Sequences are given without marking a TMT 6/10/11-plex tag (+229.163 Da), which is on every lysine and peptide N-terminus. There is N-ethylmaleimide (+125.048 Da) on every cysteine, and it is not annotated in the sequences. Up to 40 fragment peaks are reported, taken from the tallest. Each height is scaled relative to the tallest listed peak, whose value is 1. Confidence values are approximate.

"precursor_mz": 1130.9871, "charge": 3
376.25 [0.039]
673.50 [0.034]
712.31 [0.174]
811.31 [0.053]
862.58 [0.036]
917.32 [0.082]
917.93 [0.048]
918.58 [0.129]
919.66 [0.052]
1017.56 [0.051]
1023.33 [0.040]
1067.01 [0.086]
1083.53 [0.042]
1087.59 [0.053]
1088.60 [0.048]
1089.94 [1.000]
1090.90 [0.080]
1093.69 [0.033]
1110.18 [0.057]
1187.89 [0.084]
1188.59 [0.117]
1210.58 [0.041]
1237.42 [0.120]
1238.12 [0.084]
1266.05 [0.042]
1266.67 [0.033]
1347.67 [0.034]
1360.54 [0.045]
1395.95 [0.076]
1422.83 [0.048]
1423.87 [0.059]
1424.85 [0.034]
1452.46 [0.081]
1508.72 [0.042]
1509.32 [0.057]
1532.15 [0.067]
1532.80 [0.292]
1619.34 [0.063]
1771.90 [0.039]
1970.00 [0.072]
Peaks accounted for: 376.25: y1, 673.50: y4, 712.31: b9++, 811.31: b11++, 917.32: b13++, 918.58: y7, 919.66: y7 isotope, 1017.56: y8, 1023.33: b15++, 1083.53: y19++, 1087.59: b16++, 1187.89: b18++, 1237.42: b19++, 1266.05: b20++, 1422.83: b9, 1508.72: b25++, 1532.15: y25++
Match: VPGEEKQPVPTPDLVEAEVGSTALLK
Match confidence: high, 90%
Formula: C144[13C]12H259N32[15N]3O47
Calculated monoisotopic mass: 3389.9266 Da
Matched intensity: 31%
Cleavages seen: 12 of 25
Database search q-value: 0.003
Source protein: Cell surface glycoprotein MUC18 (Mcam, Q8R2Y2)
Protein positions: 24-49
Species: Mus musculus

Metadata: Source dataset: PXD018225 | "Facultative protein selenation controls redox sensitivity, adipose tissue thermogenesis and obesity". In terms of species, the sample is from Mus musculus. Protease for the digest: trypsin. Instrument: LTQ Orbitrap Velos, CID. Fragments were measured at unit resolution, so match them within 0.5 m/z.